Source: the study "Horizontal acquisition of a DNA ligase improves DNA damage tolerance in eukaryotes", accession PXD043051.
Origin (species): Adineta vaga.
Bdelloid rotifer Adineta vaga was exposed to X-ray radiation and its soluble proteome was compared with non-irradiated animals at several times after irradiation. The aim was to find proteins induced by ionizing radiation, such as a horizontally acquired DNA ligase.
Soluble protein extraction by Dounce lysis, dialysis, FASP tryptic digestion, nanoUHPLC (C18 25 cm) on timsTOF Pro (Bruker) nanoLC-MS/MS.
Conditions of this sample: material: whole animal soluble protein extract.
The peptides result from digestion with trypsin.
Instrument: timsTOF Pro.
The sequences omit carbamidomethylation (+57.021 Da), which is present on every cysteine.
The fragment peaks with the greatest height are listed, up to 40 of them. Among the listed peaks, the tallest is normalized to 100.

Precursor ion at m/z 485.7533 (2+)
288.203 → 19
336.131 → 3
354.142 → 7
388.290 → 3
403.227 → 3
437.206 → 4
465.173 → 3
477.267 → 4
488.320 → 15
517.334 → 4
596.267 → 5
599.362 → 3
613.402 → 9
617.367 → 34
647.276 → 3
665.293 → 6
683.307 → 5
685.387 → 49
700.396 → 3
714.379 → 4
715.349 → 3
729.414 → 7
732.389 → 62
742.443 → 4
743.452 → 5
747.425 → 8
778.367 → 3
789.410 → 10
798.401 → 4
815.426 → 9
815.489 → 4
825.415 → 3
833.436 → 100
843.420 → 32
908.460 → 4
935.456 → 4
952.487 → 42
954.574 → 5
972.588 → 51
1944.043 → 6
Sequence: HDTEISIR - 0.70; HTDEISIR - 0.25
These differ by one swap of neighbours.
Observed mass: 969.492 Da
Peak identities, taking the likeliest candidate: 288.203: y2, 336.131: b3-H2O, 354.142: b3, 465.173: b4-H2O, 488.320: y4, 596.267: b5, 599.362: y5-H2O, 617.367: y5, 665.293: b6-H2O, 683.307: b6, 700.396: y6-H2O, 778.367: b7-H2O, 815.426: y7-H2O, 833.436: y7